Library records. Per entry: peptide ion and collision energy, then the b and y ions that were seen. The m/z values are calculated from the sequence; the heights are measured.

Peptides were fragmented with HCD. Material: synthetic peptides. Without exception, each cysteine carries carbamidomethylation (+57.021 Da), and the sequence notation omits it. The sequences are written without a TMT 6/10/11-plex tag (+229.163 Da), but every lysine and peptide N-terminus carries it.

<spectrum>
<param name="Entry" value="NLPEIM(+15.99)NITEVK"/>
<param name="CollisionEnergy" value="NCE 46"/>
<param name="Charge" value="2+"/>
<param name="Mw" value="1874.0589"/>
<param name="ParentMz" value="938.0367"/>
<peak_mz>344.213 376.276 457.297 475.344 554.350 604.387 683.393 705.434 796.477 818.518 932.561</peak_mz>
<relInt>100 22 33 14 3 8 16 7 4 2 1</relInt>
<assignment>"b(1)+" "y(1)+" "b(2)+" "y(2)+" "b(3)+" "y(3)+" "b(4)+" "y(4)+" "b(5)+" "y(5)+" "y(6)+"</assignment>
</spectrum>

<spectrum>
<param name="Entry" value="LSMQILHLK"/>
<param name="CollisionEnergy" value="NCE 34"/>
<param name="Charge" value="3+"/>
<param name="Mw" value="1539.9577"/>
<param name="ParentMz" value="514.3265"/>
<peak_mz>313.713 343.254 370.255 376.276 426.797 430.286 489.360 526.810 561.327 583.352 599.863 626.419 689.385 739.503 802.469 852.587 915.553</peak_mz>
<relInt>84 4 18 70 3 6 100 33 19 7 2 67 58 13 41 2 29</relInt>
<assignment>"y(3)++" "b(1)+" "y(4)++" "y(1)+" "y(5)++" "b(2)+" "y(2)+" "b(7)++" "b(3)+" "b(8)++" "y(8)++" "y(3)+" "b(4)+" "y(4)+" "b(5)+" "y(5)+" "b(6)+"</assignment>
</spectrum>

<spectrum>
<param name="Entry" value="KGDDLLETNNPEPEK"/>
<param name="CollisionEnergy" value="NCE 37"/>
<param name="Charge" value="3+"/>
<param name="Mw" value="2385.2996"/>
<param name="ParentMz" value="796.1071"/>
<peak_mz>301.689 376.276 380.242 414.737 437.755 494.297 505.318 550.839 587.428 602.371 615.361 665.885 722.906 731.414 756.909 759.477 779.927 828.466 874.503 942.509 987.588 1056.552 1100.672 1157.600 1229.714 1330.762 1444.805 1558.848</peak_mz>
<relInt>12 24 16 3 61 24 8 26 5 100 39 15 22 9 1 6 17 38 15 4 7 2 6 1 6 1 4 3</relInt>
<assignment>"y(3)++" "y(1)+" "b(3)++" "y(5)++" "b(4)++" "b(5)++" "y(2)+" "b(6)++" "b(1)+" "y(3)+" "b(7)++" "b(8)++" "b(9)++" "y(4)+" "y(11)++" "b(3)+" "b(10)++" "y(5)+" "b(4)+" "y(6)+" "b(5)+" "y(7)+" "b(6)+" "y(8)+" "b(7)+" "b(8)+" "b(9)+" "b(10)+"</assignment>
</spectrum>